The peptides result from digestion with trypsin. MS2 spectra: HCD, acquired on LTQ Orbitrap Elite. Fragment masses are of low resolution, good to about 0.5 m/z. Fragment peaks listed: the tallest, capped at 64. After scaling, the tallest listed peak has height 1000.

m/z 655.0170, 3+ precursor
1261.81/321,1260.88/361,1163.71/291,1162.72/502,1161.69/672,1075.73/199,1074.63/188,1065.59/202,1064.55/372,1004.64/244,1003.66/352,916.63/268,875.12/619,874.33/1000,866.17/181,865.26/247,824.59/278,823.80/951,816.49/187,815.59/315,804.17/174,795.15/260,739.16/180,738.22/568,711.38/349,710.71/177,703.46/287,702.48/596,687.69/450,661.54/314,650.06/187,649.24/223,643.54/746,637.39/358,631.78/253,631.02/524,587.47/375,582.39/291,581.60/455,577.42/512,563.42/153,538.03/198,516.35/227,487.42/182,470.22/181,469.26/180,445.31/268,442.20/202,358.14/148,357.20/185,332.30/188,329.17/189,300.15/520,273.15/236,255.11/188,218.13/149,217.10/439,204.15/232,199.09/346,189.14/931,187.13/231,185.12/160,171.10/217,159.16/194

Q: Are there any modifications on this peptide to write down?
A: Nope.

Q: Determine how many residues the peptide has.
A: 20 residues long.

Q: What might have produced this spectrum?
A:
1) DTTGNTLVSASTLDAALKGK - 99%

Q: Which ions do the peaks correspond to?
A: 187.13 -> y2-NH3, 189.14 -> a2, 204.15 -> y2, 217.10 -> b2, 300.15 -> b3-H2O, 332.30 -> y3, 357.20 -> b4-H2O, 445.31 -> y4, 516.35 -> y5, 538.03 -> y11^2, 581.60 -> y12^2, 587.47 -> y6, 631.02 -> y13^2, 649.24 -> precursor-H2O^3, 687.69 -> y14^2, 702.48 -> y7, 738.22 -> y15^2, 795.15 -> y16^2, 815.59 -> y8, 823.80 -> y17^2, 865.26 -> y18-H2O^2, 874.33 -> y18^2, 916.63 -> y9, 1003.66 -> y10, 1004.64 -> y10 isotope, 1074.63 -> y11, 1161.69 -> y12, 1162.72 -> y12 isotope, 1260.88 -> y13, 1261.81 -> y13 isotope